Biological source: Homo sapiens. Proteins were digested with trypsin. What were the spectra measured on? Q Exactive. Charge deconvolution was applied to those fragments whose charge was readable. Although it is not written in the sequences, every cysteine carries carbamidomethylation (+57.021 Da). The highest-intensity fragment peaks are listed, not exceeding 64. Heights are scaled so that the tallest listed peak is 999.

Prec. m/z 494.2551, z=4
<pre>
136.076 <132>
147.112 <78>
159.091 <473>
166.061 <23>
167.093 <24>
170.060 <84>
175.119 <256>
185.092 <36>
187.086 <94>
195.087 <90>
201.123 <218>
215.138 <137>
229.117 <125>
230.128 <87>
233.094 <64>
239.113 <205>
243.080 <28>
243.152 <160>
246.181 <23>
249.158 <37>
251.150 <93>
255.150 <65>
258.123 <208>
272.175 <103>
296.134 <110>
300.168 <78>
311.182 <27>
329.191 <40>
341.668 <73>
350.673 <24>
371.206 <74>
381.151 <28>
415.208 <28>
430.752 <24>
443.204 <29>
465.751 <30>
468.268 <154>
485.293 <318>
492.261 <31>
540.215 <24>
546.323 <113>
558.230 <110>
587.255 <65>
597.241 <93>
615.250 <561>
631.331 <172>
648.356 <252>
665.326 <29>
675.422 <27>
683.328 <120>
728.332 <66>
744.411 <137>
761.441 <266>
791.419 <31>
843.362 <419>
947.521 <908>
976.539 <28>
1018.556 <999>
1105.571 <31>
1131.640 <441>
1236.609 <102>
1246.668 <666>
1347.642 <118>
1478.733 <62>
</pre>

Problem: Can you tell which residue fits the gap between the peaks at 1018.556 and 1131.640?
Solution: Subtraction gives 113.084, which matches the residue mass of leucine or isoleucine (L/I) (113.084).

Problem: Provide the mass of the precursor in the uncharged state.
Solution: In daltons, 1972.991, from (m/z − 1.00728) × 4.

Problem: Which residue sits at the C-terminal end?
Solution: Arginine, i.e. R.

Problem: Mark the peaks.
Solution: 175.119 y1 | 485.293 y4 | 243.152 y4++ | 648.356 y5 | 761.441 y6 | 947.521 y7 | 1018.556 y8 | 1131.640 y9 | 1246.668 y10 | 239.113 b2 | 296.134 b3 | 443.204 b4 | 558.230 b5 | 615.250 b6 | 728.332 b7 | 843.362 b8 | 468.268 y4-NH3 | 631.331 y5-NH3 | 744.411 y6-NH3 | 465.751 y7-NH3++ | 540.215 b5-H2O | 597.241 b6-H2O | 415.208 a4 | 587.255 a6 | 167.093 HG-CO internal | 195.087 HG internal | 201.123 LD-CO internal | 229.117 LD internal | 230.128 AW-CO internal | 258.123 AW internal | 272.175 WL-CO internal | 300.168 WL internal | 311.182 PGR internal | 371.206 LAW internal | 136.076 Imm-Y | 159.091 Imm-W

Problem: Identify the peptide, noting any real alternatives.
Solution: THGFDGLDLAWLYPGRR
ID confidence: very high, 98%

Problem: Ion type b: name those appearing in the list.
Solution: b2, b3, b4, b5, b6, b7 and b8.

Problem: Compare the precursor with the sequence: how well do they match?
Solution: Theoretical m/z = 494.2550, thus error = +0.3 ppm.

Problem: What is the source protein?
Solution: Chitinase-3-like protein 1 (CHI3L1, P36222), residues 129 to 145.